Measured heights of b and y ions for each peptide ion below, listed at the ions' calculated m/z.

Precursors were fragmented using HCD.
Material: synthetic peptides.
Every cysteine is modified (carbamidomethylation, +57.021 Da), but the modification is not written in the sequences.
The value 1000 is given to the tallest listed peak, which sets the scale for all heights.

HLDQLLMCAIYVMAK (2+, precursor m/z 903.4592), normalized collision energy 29
    251.150 | 1000 (b2)
    1555.768 | 550 (y13)
    607.320 | 440 (b5)
    1086.514 | 430 (y9)
    1199.599 | 410 (y10)
    1195.596 | 370 (b10)
    598.302 | 360 (b10^2)
    720.404 | 350 (b6)
    349.190 | 310 (y3)
    679.833 | 310 (b11^2)
    955.474 | 290 (y8)
    611.322 | 260 (y5)
    494.236 | 250 (b4)
    448.259 | 240 (y4)
    851.444 | 240 (b7)
    1082.512 | 240 (b9)
    1358.660 | 240 (b11)
    1457.728 | 230 (b12)
    366.177 | 220 (b3)
    729.368 | 220 (b12^2)
    218.150 | 210 (y2)
    147.113 | 180 (y1)
    1011.475 | 140 (b8)
    1312.683 | 140 (y11)
    1440.741 | 140 (y12)
    541.760 | 120 (b9^2)
    724.406 | 50 (y6)
    795.443 | 50 (y7)
    1659.806 | 50 (b14)

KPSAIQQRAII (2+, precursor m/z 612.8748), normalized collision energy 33
    1096.647 | 1000 (y10)
    999.595 | 610 (y9)
    548.827 | 290 (y10^2)
    728.441 | 290 (y6)
    226.155 | 270 (b2)
    912.562 | 240 (y8)
    547.327 | 230 (b10^2)
    841.525 | 210 (y7)
    490.785 | 100 (b9^2)
    600.383 | 100 (y5)
    455.267 | 50 (b8^2)
    472.324 | 50 (y4)
    497.308 | 50 (b5)
    384.224 | 40 (b4)
    132.102 | 30 (y1)
    313.187 | 20 (b3)
    245.186 | 10 (y2)

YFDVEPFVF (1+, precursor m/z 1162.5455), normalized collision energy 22
    509.276 | 1000 (y4)
    997.467 | 580 (b8)
    654.277 | 240 (b5)
    898.398 | 150 (b7)
    638.318 | 130 (y5)
    426.166 | 80 (b3)
    265.155 | 60 (y2)
    751.330 | 60 (b6)
    525.234 | 50 (b4)

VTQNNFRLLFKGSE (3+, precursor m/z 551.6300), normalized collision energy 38
    148.060 | 1000 (y1)
    201.123 | 440 (b2)
    420.209 | 420 (y4)
    777.407 | 300 (y13^2)
    662.854 | 280 (y11^2)
    567.277 | 270 (y5)
    235.092 | 180 (y2)
    726.883 | 130 (y12^2)
    548.811 | 120 (y9^2)
    605.833 | 120 (y10^2)
    1324.701 | 110 (y11)
    1096.615 | 80 (y9)
    475.277 | 70 (y8^2)

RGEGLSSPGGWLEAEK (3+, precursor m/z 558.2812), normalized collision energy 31
    493.751 | 1000 (y9^2)
    687.342 | 740 (b7)
    889.441 | 520 (y8)
    986.494 | 380 (y9)
    513.278 | 270 (b5)
    600.310 | 260 (b6)
    589.319 | 220 (y5)
    832.420 | 200 (y7)
    400.194 | 180 (b4)
    476.235 | 130 (y4)
    347.193 | 110 (y3)
    147.113 | 100 (y1)
    775.398 | 100 (y6)
    898.438 | 80 (b10)
    537.267 | 60 (y10^2)
    841.416 | 50 (b9)
    276.155 | 40 (y2)
    343.172 | 30 (b3)
    1073.526 | 30 (y10)
    1084.517 | 20 (b11)
    300.659 | 10 (b6^2)

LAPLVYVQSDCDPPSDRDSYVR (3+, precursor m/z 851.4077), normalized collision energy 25
    596.291 | 1000 (y10^2)
    1029.945 | 500 (y17^2)
    1079.479 | 280 (y18^2)
    948.413 | 220 (y16^2)
    898.879 | 200 (y15^2)
    1191.575 | 160 (y10)
    1184.547 | 140 (y20^2)
    834.850 | 120 (y14^2)
    1136.021 | 70 (y19^2)
    494.334 | 60 (b5)
    733.820 | 50 (y12^2)
    185.128 | 40 (b2)
    282.181 | 40 (b3)
    395.265 | 40 (b4)
    524.283 | 40 (y4)
    657.397 | 30 (b6)
    791.334 | 30 (y13^2)
    756.465 | 20 (b7)
    175.119 | 10 (y1)
    398.209 | 10 (y6^2)
    795.411 | 10 (y6)